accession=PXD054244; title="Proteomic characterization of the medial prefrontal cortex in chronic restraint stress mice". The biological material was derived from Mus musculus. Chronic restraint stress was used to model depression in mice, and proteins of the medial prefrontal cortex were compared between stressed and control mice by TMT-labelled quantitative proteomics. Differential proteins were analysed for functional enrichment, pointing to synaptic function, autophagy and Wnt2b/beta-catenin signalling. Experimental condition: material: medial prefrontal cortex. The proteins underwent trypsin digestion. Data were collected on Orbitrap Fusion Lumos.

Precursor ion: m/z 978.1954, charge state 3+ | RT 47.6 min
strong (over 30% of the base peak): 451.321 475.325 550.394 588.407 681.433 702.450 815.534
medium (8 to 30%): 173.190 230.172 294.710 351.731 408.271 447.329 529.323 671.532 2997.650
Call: (+304.21)-GIINLSTAQVEYSEDQQAMVK(+304.21) (prob. 90%)
Mods: a TMTpro tag on the N-terminus and a TMTpro tag on K21; Theoretical neutral mass: 2931.5509 Da; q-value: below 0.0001; Protein match: Kinesin-like protein KIF1B (Kif1b, Q60575); Position in protein: 1743-1763; Residues whose order the peaks leave open: G1-I2, S6-A18
Peak assignments: 451.321 = y1, 550.394 = y2, 681.433 = y3, 475.325 = b2, 588.407 = b3, 702.450 = b4, 815.534 = b5, 447.329 = a2